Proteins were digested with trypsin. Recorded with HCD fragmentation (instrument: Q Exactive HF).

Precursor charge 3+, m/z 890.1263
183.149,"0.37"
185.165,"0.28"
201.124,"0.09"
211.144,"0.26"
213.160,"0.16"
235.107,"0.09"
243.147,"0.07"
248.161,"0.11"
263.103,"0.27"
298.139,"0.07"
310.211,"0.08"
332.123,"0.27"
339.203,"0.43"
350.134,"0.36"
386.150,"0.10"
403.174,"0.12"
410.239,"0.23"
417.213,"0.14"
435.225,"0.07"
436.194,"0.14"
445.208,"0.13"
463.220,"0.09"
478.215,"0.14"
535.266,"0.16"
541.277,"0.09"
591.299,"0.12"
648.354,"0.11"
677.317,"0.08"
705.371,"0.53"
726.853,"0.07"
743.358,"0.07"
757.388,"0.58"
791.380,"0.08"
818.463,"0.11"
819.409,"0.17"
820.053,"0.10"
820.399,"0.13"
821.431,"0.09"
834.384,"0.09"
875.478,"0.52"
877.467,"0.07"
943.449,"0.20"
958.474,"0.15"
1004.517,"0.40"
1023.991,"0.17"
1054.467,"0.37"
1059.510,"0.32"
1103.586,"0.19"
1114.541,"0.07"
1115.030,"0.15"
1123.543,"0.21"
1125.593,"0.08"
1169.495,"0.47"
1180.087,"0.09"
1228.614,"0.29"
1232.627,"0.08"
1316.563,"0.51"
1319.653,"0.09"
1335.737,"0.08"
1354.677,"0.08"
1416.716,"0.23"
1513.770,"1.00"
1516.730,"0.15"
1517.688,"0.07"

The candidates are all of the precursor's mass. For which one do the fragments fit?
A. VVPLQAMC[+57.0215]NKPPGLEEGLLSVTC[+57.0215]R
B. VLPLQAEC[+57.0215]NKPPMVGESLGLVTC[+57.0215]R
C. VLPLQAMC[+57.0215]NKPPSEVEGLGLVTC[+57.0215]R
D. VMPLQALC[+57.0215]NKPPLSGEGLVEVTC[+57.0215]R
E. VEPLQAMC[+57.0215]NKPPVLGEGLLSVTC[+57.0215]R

VLPLQAMC[+57.0215]NKPPSEVEGLGLVTC[+57.0215]R, candidate C.

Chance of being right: 99%
Assigned peaks:
- 183.15: int LP-CO
- 185.17: a2
- 201.12: int VT
- 211.14: int LP
- 213.16: b2
- 243.15: int NK
- 310.21: b3
- 339.20: int PLQ
- 403.17: int C[+57.0215]NK
- 410.24: int PLQA
- 436.19: y3
- 535.27: y4
- 541.28: int PLQAM
- 648.35: y5
- 705.37: y6
- 757.39: y14²⁺
- 818.46: y7
- 819.41: y22³⁺
- 821.43: y15²⁺
- 875.48: y8
- 958.47: y17²⁺
- 1004.52: y9
- 1023.99: y18²⁺
- 1059.51: y19²⁺
- 1103.59: y10
- 1114.54: y20-H2O²⁺
- 1115.03: y20-NH3²⁺
- 1123.54: y20²⁺
- 1180.09: y21²⁺
- 1228.61: y22²⁺
- 1232.63: y11
- 1319.65: y12
- 1416.72: y13
- 1513.77: y14
Probable co-eluting peptide: FDSLFDYGNELDDTK/2 at m/z 889.89, with y2 248.16, b2 263.10, b3 350.13, b4 463.22, y4 478.22, y5 591.30, y7 834.38, y9 1054.47, y10 1169.50, y11 1316.56